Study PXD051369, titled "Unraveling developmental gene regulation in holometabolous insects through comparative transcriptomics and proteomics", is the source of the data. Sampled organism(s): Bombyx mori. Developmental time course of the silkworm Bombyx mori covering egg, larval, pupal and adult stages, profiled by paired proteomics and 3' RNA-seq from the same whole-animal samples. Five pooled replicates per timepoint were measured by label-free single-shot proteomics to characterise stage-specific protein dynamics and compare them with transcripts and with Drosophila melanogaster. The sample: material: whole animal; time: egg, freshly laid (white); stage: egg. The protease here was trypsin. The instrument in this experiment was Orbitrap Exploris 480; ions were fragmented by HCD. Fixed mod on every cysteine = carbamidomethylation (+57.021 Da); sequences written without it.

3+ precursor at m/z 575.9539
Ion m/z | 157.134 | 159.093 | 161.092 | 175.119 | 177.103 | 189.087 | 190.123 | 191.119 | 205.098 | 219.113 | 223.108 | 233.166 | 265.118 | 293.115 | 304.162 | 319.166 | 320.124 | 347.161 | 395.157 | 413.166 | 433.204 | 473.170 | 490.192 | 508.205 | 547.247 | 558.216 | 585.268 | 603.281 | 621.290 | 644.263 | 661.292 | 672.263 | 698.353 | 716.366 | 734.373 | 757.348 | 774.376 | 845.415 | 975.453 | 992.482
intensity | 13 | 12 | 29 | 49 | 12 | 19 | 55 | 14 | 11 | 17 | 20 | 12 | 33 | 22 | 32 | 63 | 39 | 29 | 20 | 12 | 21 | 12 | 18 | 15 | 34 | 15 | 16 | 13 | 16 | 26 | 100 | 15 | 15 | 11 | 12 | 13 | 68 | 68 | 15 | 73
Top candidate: STGFDLIFALNNEER (confidence 99%)
PTMs: none; Theoretical neutral mass: 1724.8370 Da; Share of listed intensity explained: 67%; Bonds covered: 11 of 14; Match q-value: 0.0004; Protein match: Heparanase (A0A8R1WL61); Position in protein: 118-132; Organism: Bombyx mori; Observed mass: 1724.840 Da
Fragment matches:
161.09,a2+
175.12,y1+
177.10,internal-GF-CO
189.09,b2+
191.12,internal-FA-CO
205.10,internal-GF
219.11,internal-FA
304.16,y2+
320.12,internal-GFD
433.20,y3+
490.19,b5-H2O+
508.21,b5+
547.25,y4+
603.28,b6-H2O+
621.29,b6+
644.26,y5-NH3+
661.29,y5+
716.37,b7-H2O+
734.37,b7+
757.35,y6-NH3+
774.38,y6+
845.42,y7+
975.45,y8-NH3+
992.48,y8+